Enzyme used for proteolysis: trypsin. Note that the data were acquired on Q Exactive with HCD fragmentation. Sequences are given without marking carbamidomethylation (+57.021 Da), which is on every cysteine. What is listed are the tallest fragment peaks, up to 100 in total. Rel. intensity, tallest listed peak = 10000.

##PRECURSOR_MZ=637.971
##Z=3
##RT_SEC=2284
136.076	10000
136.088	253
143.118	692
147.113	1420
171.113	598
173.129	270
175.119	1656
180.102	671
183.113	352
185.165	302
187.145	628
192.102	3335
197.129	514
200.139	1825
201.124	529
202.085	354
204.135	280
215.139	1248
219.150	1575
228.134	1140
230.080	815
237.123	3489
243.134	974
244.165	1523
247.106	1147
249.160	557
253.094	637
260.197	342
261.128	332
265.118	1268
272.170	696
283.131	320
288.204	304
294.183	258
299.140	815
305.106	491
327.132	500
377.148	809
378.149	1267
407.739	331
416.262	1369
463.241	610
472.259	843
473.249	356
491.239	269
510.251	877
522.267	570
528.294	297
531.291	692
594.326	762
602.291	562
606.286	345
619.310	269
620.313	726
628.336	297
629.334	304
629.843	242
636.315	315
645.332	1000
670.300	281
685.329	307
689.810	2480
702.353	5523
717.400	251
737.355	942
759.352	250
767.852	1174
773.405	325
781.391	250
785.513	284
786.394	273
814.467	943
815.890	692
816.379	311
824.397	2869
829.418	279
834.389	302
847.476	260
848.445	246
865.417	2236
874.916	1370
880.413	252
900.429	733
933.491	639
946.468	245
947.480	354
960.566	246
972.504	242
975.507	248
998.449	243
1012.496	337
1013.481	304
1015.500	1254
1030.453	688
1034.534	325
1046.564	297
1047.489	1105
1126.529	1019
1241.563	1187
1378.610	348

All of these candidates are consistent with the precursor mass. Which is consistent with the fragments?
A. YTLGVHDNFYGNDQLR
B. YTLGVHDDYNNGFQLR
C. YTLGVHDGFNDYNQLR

A; YTLGVHDNFYGNDQLR. Count of matched b and y ions: 18 for A, 12 for B and 11 for C.

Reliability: firm
Peak labels:
mz,ion
136.076,immonium Y
702.353,y6
237.123,a2
824.397,y14^2+
689.810,y11^2+
865.417,y7
175.119,y1
874.916,y15^2+
416.262,y3
265.118,b2
215.139,int(TL)
1241.563,y10
767.852,y13^2+
247.106,b2-H2O
1047.489,b9
1126.529,y9
645.332,y5
377.148,int(DNF)
900.429,b8
143.118,int(LG-CO)
815.890,y14-NH3^2+
531.291,y4
1030.453,b9-NH3
253.094,int(HD)
187.145,int(TL-CO)
171.113,int(LG)
197.129,int(TL-H2O)
1378.610,y11
1012.496,y8
685.329,y6-NH3
288.204,y2